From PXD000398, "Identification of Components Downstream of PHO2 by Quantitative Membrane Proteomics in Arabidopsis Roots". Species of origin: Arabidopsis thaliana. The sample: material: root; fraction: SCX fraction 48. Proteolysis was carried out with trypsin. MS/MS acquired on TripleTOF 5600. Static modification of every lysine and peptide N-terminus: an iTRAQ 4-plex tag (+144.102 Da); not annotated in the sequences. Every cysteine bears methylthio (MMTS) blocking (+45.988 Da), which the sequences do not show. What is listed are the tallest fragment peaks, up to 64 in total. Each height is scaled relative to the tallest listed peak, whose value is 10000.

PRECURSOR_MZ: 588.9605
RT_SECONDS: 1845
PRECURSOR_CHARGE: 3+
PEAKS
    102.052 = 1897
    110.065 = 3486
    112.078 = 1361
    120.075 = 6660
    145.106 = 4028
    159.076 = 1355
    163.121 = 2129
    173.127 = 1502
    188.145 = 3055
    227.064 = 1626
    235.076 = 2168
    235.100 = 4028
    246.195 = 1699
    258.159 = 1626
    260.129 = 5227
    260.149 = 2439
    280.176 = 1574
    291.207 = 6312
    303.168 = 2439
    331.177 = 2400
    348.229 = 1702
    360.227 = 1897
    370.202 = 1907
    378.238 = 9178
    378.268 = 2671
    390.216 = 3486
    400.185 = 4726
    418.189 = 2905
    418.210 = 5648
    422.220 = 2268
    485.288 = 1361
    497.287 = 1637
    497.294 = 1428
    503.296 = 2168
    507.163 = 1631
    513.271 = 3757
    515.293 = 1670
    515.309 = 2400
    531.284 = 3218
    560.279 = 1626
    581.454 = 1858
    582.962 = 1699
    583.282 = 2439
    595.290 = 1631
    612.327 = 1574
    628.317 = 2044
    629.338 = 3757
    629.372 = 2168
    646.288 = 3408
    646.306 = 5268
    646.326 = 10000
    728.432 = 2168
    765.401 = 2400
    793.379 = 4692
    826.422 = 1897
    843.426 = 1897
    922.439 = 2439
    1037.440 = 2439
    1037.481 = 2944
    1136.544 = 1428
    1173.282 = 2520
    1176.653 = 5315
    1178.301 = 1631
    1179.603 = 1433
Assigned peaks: 258.16: y3++, 331.18: b2, 390.22: a3, 418.21: b3, 422.22: y6++, 497.29: y3-H2O, 503.30: a4, 513.27: b4-H2O, 515.31: y3, 531.28: b4, 560.28: y8++, 582.96: parent-H2O+++, 583.28: parent-NH3+++, 612.33: y4-NH3, 628.32: b5-H2O, 629.34: y4, 646.33: b5, 728.43: y5, 793.38: b6, 826.42: y6-NH3, 922.44: b7, 1037.44: b8, 1136.54: b9
Rank 1: DASIDFEDVNHSK
Confidence: 0.99
PTMs: only the fixed ones; Chemical formula: C70[13C]6H117N19[15N]2O27; Calculated monoisotopic mass: 1763.8570 Da; Explained intensity: 36%; Bond coverage: 9 of 12; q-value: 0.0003; Observed mass: 1763.860 Da; Stretches of unproven order: D1-A2, H11-K13